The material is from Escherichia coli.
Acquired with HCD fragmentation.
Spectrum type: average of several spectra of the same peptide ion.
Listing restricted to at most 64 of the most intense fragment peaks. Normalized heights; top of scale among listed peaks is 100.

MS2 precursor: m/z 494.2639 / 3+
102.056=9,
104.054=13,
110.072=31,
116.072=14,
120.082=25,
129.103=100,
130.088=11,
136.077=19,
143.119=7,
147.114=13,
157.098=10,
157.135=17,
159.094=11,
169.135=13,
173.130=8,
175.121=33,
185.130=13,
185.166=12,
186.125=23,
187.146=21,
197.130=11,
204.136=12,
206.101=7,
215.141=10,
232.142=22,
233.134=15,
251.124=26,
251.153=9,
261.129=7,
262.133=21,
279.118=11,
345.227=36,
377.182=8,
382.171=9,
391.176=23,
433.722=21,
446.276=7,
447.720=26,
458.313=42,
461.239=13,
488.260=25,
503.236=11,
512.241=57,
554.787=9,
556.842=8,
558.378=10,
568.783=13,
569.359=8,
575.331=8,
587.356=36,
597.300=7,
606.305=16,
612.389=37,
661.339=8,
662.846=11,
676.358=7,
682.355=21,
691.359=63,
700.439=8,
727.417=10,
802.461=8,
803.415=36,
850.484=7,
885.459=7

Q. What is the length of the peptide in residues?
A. A total of 13 residues.

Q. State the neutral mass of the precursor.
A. The m/z less the proton mass (1.00728), all multiplied by 3, is 1479.770 Da.

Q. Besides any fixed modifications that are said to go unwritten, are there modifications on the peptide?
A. Affirmative: a potassium ion in place of a proton on E7.

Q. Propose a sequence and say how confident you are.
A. VGLSKEEIELLGR with a potassium ion in place of a proton (+37.956 Da); the site is not settled (0.99)

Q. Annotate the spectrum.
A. 102.056 immonium E, 129.103 a2, 157.098 b2, 175.121 y1, 232.142 y2, 345.227 y3, 382.171 b7-H2O²⁺, 391.176 b7²⁺, 447.720 b8²⁺, 458.313 y4, 461.239 y12³⁺, 488.260 parent-H2O³⁺, 503.236 b9-H2O²⁺, 512.241 b9²⁺, 568.783 b10²⁺, 569.359 y5-H2O, 587.356 y5, 597.300 y10-H2O²⁺, 606.305 y10²⁺, 662.846 y11²⁺, 682.355 y12-H2O²⁺, 691.359 y12²⁺, 700.439 y6